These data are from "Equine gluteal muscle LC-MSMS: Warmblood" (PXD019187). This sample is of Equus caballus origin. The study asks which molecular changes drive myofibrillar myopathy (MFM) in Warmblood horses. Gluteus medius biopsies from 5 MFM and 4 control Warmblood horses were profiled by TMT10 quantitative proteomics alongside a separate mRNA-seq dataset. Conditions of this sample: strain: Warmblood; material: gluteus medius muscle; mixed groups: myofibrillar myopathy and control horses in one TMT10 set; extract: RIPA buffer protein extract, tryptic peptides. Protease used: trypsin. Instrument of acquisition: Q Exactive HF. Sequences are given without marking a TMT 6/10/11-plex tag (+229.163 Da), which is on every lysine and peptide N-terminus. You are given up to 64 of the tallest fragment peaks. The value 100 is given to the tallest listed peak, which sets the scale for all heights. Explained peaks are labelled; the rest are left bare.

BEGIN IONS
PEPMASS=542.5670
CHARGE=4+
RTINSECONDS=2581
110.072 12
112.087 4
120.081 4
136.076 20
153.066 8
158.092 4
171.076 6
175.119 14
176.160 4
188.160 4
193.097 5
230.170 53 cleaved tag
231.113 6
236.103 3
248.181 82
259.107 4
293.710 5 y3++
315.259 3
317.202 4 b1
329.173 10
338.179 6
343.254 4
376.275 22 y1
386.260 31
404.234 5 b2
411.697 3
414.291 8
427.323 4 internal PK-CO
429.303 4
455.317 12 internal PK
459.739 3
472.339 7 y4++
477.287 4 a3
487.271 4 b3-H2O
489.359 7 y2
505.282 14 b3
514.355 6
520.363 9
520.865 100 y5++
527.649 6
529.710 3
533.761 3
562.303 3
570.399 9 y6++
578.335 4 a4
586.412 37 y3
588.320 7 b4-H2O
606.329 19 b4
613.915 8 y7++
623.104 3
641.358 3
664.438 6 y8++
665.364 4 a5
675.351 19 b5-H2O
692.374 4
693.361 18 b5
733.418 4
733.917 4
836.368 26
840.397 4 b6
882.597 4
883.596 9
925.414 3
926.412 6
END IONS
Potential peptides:
1. SSTTSM[Oxidation]TSVPKPLK: almost certain, 99%
Modified residues: oxidation on M6; Molecular formula: C86[13C]12H170N19[15N]3O29S; Calculated mass: 2166.2538 Da; Precursor error: -6.9 ppm; Backbone bonds with an ion: 13 of 13; Protein match: 26S proteasome non-ATPase regulatory subunit 2 (PSMD2, F6UQI3); Protein positions: 84-97; Residues the ladder does not order: none